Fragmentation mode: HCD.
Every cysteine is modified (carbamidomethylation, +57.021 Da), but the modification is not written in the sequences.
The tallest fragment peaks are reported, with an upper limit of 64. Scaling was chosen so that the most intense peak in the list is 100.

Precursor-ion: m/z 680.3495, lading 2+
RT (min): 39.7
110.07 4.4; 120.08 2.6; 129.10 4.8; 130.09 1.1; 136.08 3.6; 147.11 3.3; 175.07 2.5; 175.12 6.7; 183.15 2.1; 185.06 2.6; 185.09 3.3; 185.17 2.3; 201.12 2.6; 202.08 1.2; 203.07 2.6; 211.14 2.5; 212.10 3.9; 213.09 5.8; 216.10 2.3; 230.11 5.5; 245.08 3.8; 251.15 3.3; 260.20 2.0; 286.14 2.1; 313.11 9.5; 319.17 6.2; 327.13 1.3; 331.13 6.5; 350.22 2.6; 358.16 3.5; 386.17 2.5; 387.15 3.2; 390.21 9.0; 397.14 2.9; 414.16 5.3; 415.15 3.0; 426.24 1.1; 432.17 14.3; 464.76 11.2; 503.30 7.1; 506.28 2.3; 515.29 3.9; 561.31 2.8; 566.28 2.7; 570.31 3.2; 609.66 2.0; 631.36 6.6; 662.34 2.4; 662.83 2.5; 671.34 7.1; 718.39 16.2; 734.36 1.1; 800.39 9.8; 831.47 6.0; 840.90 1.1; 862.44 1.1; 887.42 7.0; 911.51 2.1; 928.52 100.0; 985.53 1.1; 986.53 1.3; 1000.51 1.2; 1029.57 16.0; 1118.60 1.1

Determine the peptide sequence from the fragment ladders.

The precursor ion at m/z 680.3495 carries charge 2+, so its neutral mass is 1358.684 Da.

The y ladder begins at 19.018 (water plus a proton) and is read from the C-terminus:
y1 175.12: +156.10 = R
y3 319.17: +144.05 = perhaps G + S (order unknown)
y4 390.21: +71.04 = A
y5 503.30: +113.09 = L/I
y6 631.36: +128.06 = Q
y7 718.39: +87.03 = S
y8 831.47: +113.08 = L/I
y9 928.52: +97.05 = P
y10 1029.57: +101.05 = T
Gap from the last y ion to MH+: 330.12 = an open gap

b ions read from the N-terminal end; the starting point is a proton (1.007):
b2 203.07: +202.06 = perhaps A + M, or D + S (order unknown)
b3 331.13: +128.06 = Q
b4 432.17: +101.04 = T

From these steps alone: [202.06]QTPLSQLA[144.05]R. Any L could be I.

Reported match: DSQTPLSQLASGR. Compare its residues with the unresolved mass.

202.06: DS, 202.059 by calculation
144.05: SG, 144.053 by calculation
Its calculated mass is 1358.679 Da, and the precursor gives 1358.684.

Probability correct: 0.99
Marked peaks: {"175.12": "y1", "319.17": "y3", "390.21": "y4", "503.30": "y5", "631.36": "y6", "718.39": "y7", "831.47": "y8", "928.52": "y9", "464.76": "y9++", "1029.57": "y10", "515.29": "y10++", "203.07": "b2", "331.13": "b3", "432.17": "b4", "506.28": "y10-H2O++", "570.31": "y11-H2O++", "185.06": "b2-H2O", "313.11": "b3-H2O", "414.16": "b4-H2O", "415.15": "b4-NH3", "175.07": "a2", "671.34": "prec-H2O++", "183.15": "internal-PL-CO", "201.12": "internal-LS", "211.14": "internal-PL", "212.10": "internal-QT-H2O", "216.10": "internal-SQ", "230.11": "internal-QT", "426.24": "internal-PLSQ"}